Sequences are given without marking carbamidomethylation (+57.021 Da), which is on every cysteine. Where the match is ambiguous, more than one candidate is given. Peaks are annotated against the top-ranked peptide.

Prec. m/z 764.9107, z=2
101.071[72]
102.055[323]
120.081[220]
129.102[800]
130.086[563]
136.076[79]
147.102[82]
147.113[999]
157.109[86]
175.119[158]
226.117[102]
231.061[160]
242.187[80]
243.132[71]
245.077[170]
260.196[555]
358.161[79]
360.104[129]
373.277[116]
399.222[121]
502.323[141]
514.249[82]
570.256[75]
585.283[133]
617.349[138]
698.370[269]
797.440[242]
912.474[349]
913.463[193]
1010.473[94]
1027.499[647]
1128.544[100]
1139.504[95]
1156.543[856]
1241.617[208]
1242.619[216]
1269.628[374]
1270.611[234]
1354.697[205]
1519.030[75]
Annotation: no ion series assigned
Best match: none found

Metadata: Digestion: trypsin. Fragmentation was carried out by HCD, with Q Exactive Plus as the instrument.